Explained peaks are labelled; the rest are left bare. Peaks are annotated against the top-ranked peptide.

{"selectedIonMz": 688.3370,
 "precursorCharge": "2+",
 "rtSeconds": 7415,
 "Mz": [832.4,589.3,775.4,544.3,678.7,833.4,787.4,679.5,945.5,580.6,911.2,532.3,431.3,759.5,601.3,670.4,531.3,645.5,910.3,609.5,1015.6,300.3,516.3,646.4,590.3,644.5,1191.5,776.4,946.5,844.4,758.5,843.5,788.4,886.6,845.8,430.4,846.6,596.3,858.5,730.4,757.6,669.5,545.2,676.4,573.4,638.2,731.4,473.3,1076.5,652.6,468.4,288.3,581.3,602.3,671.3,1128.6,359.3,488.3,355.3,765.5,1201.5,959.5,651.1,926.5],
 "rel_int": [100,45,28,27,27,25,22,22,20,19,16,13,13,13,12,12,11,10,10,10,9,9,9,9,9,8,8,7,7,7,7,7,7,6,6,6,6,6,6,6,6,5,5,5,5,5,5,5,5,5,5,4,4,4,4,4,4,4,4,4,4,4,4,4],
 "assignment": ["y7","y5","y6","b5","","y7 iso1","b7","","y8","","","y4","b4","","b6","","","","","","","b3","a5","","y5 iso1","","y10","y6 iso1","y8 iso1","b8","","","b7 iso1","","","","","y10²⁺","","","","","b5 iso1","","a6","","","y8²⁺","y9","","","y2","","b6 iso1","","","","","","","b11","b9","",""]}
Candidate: LADMLGWGDELR - 99%
Monoisotopic mass: 1374.6602 Da; Bond coverage: 10 of 11; From protein: NAD-dependent protein deacetylase (A0A8W8HRV9); Protein positions: 320-331; Species: Magallana gigas; Order not shown by the fragments: L1-A2

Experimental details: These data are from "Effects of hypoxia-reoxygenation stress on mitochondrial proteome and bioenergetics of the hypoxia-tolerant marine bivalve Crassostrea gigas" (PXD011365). organism=Magallana gigas. Sample conditions: material: gill mitochondria; extract: phosphoprotein-enriched mitochondrial proteins. The proteins underwent trypsin digestion. Method used for fragmentation: CID. Fragment masses are of low resolution, good to about 0.5 m/z.